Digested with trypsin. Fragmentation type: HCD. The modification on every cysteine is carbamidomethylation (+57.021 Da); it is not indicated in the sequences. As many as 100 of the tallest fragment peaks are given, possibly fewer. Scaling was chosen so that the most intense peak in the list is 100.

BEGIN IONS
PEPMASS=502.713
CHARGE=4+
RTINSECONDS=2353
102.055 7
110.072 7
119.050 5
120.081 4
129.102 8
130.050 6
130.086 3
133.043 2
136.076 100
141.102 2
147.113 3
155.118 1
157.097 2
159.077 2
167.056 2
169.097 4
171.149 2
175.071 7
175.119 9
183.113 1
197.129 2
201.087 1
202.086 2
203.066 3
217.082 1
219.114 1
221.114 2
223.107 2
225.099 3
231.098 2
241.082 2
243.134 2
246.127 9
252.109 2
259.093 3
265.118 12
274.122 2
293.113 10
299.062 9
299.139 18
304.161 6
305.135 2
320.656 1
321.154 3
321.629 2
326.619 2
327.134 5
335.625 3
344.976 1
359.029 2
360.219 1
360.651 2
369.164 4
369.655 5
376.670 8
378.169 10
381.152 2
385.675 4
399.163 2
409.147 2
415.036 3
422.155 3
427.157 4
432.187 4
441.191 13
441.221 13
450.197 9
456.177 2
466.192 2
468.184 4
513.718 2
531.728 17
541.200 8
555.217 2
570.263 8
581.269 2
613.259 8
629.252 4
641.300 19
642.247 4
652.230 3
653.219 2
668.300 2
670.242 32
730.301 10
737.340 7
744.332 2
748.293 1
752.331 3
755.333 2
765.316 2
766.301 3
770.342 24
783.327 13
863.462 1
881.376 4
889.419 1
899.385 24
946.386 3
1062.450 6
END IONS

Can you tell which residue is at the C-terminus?
R, arginine.

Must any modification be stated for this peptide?
No reportable modification.

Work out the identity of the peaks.
175.12: y1 +R
304.16: y2 +E
441.22: y3 +H
221.11: y3^2
570.26: y4 +E
641.30: y5 +A
321.15: y5^2
770.34: y6 +E
385.68: y6^2
899.39: y7 +E
450.20: y7^2
1062.45: y8 +Y
531.73: y8^2
613.26: y9^2 +Y
203.07: b2 +DS
427.16: b4 +SH
541.20: b5 +N
670.24: b6 +E
335.63: b6^2
783.33: b7 +L
946.39: b8 +Y
752.33: y6-H2O
376.67: y6-H2O^2
881.38: y7-H2O
441.19: y7-H2O^2
409.15: b4-H2O
652.23: b6-H2O
653.22: b6-NH3
326.62: b6-H2O^2
765.32: b7-H2O
766.30: b7-NH3
175.07: a2
399.16: a4
642.25: a6
755.33: a7
201.09: internal EA
225.10: internal SH
231.10: internal EE-CO
241.08: internal EE-H2O
243.13: internal EL
252.11: internal HN
259.09: internal EE
265.12: internal YE-CO
293.11: internal YE
299.14: internal YY-CO
327.13: internal YY
381.15: internal HNE
422.16: internal YEE
456.18: internal YYE
468.18: internal SHNE
102.06: imm. E
110.07: imm. H
136.08: imm. Y

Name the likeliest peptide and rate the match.
DSSHNELYYEEAEHER
Reliability: 99%

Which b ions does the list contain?
b2, b4, b5, b6, b7 and b8.

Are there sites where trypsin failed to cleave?
No missed sites.

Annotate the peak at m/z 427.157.
m/z 427.157 represents b4, namely the first 4 residues (DSSH), charge 1+.

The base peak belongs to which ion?
m/z 136.076 = imm. Y; the immonium ion of tyrosine.